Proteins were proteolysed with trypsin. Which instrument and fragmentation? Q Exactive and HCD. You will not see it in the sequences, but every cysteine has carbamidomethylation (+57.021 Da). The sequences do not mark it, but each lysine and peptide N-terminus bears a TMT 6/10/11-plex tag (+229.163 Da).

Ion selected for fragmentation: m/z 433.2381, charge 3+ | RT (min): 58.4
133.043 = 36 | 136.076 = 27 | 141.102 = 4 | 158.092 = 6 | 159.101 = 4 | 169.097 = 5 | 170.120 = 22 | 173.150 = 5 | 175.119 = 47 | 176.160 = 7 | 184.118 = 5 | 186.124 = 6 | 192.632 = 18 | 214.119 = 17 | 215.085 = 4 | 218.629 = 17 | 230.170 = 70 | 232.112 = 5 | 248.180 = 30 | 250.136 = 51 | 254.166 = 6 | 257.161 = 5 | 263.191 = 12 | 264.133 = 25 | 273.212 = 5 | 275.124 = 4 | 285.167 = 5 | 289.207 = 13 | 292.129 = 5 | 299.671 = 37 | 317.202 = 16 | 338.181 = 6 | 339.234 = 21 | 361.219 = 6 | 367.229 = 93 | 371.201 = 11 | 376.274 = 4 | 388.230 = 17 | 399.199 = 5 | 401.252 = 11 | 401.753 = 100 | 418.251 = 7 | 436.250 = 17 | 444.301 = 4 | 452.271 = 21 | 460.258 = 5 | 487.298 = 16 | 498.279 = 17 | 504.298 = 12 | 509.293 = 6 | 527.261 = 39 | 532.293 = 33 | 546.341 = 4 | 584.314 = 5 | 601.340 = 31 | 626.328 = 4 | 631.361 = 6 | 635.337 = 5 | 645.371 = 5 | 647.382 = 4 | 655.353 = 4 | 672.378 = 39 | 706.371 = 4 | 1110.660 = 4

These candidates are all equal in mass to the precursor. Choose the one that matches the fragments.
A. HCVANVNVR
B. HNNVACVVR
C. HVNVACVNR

Option A. How many b and y ions does each candidate match? 10 for A, 3 for B and 4 for C.

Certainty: 0.99
Identified fragments: immonium C(cam) at 133.043 | y1-NH3 at 158.092 | y1 at 175.119 | b1++ at 184.118 | intact tag at 230.170 | y2-NH3 at 257.161 | b2++ at 264.133 | a1 at 339.234 | b1 at 367.229 | y3-NH3 at 371.201 | y3 at 388.230 | internal-ANVN at 399.199 | y4 at 487.298 | b2 at 527.261 | y5-NH3 at 584.314 | y5 at 601.340 | b3 at 626.328 | y6-NH3 at 655.353 | y6 at 672.378